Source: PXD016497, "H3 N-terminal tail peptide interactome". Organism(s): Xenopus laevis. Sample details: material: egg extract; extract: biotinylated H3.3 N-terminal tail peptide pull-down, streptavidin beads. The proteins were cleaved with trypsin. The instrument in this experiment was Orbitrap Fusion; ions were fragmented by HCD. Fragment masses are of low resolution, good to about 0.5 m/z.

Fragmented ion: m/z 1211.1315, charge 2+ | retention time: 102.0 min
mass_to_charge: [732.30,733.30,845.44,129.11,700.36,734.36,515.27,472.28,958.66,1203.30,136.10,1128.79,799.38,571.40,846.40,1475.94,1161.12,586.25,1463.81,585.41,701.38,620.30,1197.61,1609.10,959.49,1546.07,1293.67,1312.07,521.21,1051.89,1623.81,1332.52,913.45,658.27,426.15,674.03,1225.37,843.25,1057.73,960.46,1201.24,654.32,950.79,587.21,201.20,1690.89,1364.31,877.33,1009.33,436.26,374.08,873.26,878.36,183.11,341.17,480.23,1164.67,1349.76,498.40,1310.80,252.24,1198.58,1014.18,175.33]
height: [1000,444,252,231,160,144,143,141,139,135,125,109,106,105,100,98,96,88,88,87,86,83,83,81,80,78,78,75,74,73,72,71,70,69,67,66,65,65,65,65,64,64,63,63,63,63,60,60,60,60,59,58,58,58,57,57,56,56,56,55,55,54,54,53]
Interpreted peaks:
374.08 y(4)
521.21 y(5) +F
732.30 y(8) +PGG
845.44 y(9) +I
958.66 y(10) +I
1057.73 y(11) +V
1128.79 y(12) +A
472.28 b(4)
585.41 b(5) +L
700.36 b(6) +D
799.38 b(7) +V
1293.67 b(11)
1463.81 b(13) +AV
129.11 y(1)-18
136.10 Y immonium
701.38 b(6) M+1
733.30 y(8) M+1
846.40 y(9) M+1
959.49 y(10) M+1
Candidate sequences:
  DLKDLDVSEYDAVIIPGGFGVAK	99%
Molecular formula: C110H173N25O36; Calculated monoisotopic mass: 2420.2475 Da; Error: +0.4 ppm; Matched intensity: 51%; Bond coverage: 11 of 22; Stretches of unproven order: D1-D4, S8-D11, P16-G18, G20-K23